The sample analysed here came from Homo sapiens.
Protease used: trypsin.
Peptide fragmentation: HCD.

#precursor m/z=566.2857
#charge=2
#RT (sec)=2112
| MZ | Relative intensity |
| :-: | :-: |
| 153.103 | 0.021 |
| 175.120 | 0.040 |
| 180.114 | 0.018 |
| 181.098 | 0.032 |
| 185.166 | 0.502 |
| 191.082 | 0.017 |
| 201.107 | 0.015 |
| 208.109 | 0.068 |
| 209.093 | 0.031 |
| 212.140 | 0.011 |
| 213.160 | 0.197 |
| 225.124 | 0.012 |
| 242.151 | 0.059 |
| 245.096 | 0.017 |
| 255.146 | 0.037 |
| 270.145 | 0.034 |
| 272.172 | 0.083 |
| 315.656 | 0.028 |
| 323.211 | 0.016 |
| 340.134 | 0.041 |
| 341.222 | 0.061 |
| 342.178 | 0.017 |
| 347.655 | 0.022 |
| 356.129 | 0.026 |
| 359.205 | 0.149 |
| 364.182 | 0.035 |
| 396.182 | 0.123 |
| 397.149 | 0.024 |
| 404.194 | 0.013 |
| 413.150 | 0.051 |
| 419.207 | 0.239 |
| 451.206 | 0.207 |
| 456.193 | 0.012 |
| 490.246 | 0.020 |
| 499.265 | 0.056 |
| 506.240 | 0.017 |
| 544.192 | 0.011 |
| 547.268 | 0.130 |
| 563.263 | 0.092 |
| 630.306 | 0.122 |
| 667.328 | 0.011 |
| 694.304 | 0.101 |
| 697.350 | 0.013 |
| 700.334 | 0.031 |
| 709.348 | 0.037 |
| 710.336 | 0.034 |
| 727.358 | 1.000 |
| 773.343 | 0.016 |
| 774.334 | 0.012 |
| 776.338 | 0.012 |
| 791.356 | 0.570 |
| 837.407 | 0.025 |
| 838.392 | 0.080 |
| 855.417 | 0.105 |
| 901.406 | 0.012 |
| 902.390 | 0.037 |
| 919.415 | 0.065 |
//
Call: VIQPM(+15.99)GMSPR
ID confidence: 0.80
Next best: VIQPMGM(+15.99)SPR (prob. 0.15)
From protein: Chaperone Ric-8A (RIC8A, Q9NPQ8); Protein's organism: Homo sapiens; Precursor neutral mass: 1130.557 Da
Identified fragments (first sequence):
175.120  y1
185.166  a2
213.160  b2
242.151  internal-IQ
245.096  internal-PM(+15.99)
255.146  y2-NH3
272.172  y2
315.656  y6-CH4SO++
323.211  b3-H2O
341.222  b3
342.178  y3-NH3
347.655  y6++
359.205  y3
364.182  y7-CH4SO++
396.182  y7++
451.206  y8-H2O++
490.246  y4
547.268  y5
630.306  y6-CH4SO
694.304  y6
727.358  y7-CH4SO
773.343  y7-H2O
774.334  y7-NH3
791.356  y7
855.417  y8-CH4SO
901.406  y8-H2O
902.390  y8-NH3
919.415  y8